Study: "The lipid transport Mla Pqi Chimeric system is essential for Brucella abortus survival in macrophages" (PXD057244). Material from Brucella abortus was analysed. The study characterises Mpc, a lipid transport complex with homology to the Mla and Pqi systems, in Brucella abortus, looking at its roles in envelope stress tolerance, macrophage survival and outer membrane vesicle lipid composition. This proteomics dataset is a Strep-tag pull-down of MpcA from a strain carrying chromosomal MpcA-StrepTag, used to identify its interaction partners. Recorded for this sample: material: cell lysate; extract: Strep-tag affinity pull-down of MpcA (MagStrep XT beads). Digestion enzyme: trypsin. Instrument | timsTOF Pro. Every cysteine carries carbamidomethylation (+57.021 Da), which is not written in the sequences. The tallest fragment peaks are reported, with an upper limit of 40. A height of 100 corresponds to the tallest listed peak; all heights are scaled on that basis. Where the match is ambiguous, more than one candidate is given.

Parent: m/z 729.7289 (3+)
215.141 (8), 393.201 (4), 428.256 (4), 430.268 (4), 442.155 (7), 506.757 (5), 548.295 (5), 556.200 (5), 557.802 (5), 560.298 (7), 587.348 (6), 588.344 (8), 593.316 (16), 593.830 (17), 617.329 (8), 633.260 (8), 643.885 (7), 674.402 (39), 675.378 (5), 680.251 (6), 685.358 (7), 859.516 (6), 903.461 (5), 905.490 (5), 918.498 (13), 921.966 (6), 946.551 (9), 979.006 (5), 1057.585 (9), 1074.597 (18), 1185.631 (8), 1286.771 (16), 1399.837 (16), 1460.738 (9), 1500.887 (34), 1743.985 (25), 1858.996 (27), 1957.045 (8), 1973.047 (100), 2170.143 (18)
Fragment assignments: 674.402: y6, 859.516: y8 +GK, 430.268: y8++, 946.551: y9 +S, 1074.597: y10 +Q, 587.348: y11++ +V, 1286.771: y12 +L, 643.885: y12++, 1399.837: y13 +L, 1500.887: y14 +T, 1743.985: y16 +NE, 1858.996: y17 +D, 1973.047: y18 +N, 215.141: b2 +TL, 1057.585: y10-NH3
Interpretation: TLNDNETLLVQSGKPVGVFR (confidence 99%)
Modified residues: none | Molecular formula: C96H159N27O31 | Calculated monoisotopic mass: 2186.1695 Da | Share of listed intensity explained: 62% | Bond coverage: 11 of 19 | Taxon: Brucella abortus | Order not shown by the fragments: T1-L2, N5-E6, G13-K14, P15-R20